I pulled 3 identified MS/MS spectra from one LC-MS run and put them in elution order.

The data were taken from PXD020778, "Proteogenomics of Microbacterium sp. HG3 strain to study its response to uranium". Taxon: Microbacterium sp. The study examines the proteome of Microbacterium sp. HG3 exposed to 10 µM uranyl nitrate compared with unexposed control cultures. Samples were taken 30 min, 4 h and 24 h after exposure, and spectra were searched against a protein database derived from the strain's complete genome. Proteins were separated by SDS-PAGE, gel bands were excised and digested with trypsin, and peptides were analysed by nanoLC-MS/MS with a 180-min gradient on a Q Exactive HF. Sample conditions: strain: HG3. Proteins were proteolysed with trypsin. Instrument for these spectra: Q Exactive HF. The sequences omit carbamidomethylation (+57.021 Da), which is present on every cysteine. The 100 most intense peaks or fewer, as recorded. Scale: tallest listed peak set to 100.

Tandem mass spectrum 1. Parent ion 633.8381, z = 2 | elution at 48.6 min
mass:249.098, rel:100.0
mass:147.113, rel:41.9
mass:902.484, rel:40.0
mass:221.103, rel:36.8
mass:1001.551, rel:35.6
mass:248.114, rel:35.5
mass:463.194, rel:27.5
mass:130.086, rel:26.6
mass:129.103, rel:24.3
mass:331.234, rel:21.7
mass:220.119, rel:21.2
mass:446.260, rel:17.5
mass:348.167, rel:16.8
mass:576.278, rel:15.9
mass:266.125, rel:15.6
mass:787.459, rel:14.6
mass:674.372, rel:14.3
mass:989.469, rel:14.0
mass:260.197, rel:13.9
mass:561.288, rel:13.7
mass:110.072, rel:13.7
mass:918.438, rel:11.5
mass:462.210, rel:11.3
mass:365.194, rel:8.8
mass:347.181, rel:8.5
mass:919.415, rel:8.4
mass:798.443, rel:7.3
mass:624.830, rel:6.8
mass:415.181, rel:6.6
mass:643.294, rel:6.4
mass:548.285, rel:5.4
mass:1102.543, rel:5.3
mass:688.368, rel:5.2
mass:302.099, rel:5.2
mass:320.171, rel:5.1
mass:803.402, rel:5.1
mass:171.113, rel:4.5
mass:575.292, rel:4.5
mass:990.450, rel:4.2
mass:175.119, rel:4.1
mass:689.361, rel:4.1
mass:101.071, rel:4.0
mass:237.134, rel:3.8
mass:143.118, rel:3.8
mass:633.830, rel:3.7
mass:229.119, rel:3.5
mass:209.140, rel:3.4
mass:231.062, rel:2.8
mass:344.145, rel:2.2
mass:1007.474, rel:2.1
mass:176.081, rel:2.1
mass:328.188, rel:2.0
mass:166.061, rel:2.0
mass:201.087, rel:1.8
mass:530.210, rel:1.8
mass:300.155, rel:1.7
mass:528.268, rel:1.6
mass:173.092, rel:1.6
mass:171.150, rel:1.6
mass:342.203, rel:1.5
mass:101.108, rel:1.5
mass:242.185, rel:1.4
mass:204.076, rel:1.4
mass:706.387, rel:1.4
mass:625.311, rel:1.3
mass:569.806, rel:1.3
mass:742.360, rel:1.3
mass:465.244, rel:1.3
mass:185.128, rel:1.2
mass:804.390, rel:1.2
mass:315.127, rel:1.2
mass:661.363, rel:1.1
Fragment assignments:
101.071 → a1
101.108 → imm(K)
110.072 → imm(H)
129.103 → y1-18
130.086 → y1-17
147.113 → y1
185.128 → internal AL
209.140 → internal HV-28
229.119 → internal DL
231.062 → internal DD
237.134 → internal HV
242.185 → y2-18
248.114 → b2-18
249.098 → b2-17
260.197 → y2
266.125 → b2
300.155 → internal DAL
302.099 → internal DDA
328.188 → internal VDL
331.234 → y3
342.203 → internal DLI
344.145 → internal IDD
347.181 → b3-18
348.167 → b3-17
365.194 → b3
415.181 → internal IDDA
446.260 → y4
462.210 → b4-18
463.194 → b4-17
465.244 → internal HVDL
561.288 → y5
569.806 → y10(2+)
575.292 → b5-18
576.278 → b5-17
624.830 → precursor-18(2+)
674.372 → y6
689.361 → b6-17
706.387 → b6
787.459 → y7
803.402 → b7-18
804.390 → b7-17
902.484 → y8
918.438 → b8-18
919.415 → b8-17
989.469 → b9-18
990.450 → b9-17
1001.551 → y9
1007.474 → b9
1102.543 → b10-18
Ranking:
- QHVDLIDDALK (99%)
Molecular formula: C55H91N15O19; Matched intensity: 84%; Backbone bonds with an ion: 10 of 10

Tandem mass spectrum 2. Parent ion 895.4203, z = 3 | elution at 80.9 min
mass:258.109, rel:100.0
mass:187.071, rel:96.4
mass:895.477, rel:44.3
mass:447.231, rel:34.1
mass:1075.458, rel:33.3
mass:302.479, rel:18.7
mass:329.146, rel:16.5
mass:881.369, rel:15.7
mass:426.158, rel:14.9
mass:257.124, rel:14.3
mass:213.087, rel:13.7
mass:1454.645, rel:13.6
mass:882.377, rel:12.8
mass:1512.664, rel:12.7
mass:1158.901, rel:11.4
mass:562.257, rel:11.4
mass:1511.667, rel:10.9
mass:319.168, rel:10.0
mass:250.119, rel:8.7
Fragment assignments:
187.071 → b2
257.124 → internal AAN
258.109 → b3
319.168 → y3
329.146 → b4
426.158 → b5-17
447.231 → y4
562.257 → y5
881.369 → y8
882.377 → y8+i
1075.458 → y10
1454.645 → y13
1511.667 → y14
1512.664 → y14+i
Ranking:
- DAAANYGGIGAVIGHEIGHGFDDQGSR (90%)
Molecular formula: C114H170N36O40; Matched intensity: 80%; Backbone bonds with an ion: 10 of 26

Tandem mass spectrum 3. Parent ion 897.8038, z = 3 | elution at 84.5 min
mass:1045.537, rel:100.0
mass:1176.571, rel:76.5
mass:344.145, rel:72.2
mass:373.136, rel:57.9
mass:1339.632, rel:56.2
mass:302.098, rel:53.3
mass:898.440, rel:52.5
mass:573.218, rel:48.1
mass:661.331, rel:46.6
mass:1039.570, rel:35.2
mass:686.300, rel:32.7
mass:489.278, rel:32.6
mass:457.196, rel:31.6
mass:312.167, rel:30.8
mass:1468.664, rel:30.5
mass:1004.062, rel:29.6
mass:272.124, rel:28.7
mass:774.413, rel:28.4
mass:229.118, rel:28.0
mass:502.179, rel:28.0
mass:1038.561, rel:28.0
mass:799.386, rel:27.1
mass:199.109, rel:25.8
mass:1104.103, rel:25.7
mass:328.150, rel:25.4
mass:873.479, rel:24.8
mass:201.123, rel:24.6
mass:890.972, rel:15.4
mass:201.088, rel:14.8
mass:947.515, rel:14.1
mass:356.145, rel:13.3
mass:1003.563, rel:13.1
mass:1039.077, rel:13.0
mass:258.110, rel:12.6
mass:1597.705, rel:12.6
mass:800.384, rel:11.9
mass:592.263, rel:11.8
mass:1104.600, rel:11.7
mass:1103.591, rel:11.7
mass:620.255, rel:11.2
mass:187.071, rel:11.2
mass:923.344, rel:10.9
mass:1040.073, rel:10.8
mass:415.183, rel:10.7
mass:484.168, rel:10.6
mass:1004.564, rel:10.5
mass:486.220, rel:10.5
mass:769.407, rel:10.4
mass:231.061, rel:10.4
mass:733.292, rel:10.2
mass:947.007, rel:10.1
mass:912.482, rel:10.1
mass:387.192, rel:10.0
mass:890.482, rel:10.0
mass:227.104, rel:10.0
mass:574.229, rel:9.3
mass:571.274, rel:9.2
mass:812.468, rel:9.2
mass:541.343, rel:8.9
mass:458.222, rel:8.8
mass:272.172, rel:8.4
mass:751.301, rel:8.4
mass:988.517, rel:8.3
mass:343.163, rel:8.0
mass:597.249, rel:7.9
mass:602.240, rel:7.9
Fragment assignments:
201.123 → a2
229.118 → b2
258.110 → internal DAA
272.124 → internal AAE
272.172 → y2
302.098 → internal DDA
312.167 → y3-17
343.163 → internal AAEA
344.145 → b3
373.136 → internal DDAA
415.183 → b4
458.222 → a5
486.220 → b5
541.343 → y5
597.249 → b6-18
686.300 → b7
769.407 → y15(2+)
799.386 → b8
800.384 → b8+i
812.468 → y8
890.482 → y17(2+)
912.482 → b9
947.007 → y18(2+)
947.515 → y18(2+)+i
1003.563 → y19(2+)
1004.062 → y19(2+)+i
1004.564 → y19(2+)+2i
1038.561 → y10
1039.077 → y20(2+)
1039.570 → y10+i
1103.591 → y21(2+)
Ranking:
- IDDAAEALIIEGTGQRPEAAELVGPR (99%)
Molecular formula: C115H191N33O41; Matched intensity: 43%; Backbone bonds with an ion: 13 of 25
Another precursor seems to contribute: TPEEYMGDVIGDLNSR (2+, m/z 898.41): b2 199.109, b3 328.150, b4 457.196, y4 489.278, b5 620.255, y6 661.331, b6 751.301, y7 774.413, y8 873.479, b8 923.344, y11 1176.571, y12 1339.632